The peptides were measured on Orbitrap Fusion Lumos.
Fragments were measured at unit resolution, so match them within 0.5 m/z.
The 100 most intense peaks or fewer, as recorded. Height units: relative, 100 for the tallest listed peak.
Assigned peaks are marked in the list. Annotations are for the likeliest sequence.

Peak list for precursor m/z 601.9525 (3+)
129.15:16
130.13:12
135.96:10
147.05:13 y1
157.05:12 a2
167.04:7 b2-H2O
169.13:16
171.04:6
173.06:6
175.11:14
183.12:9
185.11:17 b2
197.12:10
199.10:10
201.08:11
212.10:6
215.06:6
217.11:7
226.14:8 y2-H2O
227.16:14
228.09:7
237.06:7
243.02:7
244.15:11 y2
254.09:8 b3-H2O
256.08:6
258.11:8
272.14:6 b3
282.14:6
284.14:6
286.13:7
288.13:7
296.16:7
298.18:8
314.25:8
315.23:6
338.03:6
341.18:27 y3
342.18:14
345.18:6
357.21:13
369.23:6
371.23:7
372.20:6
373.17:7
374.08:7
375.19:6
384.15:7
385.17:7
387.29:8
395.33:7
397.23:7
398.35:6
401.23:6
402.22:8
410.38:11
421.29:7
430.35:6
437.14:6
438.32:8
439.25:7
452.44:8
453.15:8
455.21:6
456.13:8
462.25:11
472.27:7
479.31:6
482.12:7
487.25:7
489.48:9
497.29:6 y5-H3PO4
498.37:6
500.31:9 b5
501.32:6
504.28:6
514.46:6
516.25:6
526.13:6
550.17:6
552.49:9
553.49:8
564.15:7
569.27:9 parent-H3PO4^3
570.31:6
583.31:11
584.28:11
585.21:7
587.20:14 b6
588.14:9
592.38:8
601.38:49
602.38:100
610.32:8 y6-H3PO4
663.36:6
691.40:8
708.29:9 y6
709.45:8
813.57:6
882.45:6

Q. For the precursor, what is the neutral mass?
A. Take the m/z, subtract 1.00728, multiply what remains by 3, and you get 1802.836 Da.

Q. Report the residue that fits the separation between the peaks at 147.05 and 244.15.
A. The gap comes to 97.10. The residue that fits is proline (P), residue mass 97.05.

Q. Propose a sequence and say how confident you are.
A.
* SPSDLSPESPVLSS(ph)PPK | good
* SPSDLSPESPVLS(ph)SPPK | speculative
Too few site-determining ions to place the modification firmly.

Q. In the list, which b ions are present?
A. b2, b3, b5 and b6.

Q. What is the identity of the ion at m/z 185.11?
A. For m/z 185.11, the assignment is b2: the first 2 residues (SP), charge 1+.

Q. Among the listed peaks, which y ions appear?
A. y1, y2, y3 and y6.

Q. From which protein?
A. Stathmin-3 (Stmn3, O70166), residues 60 to 76.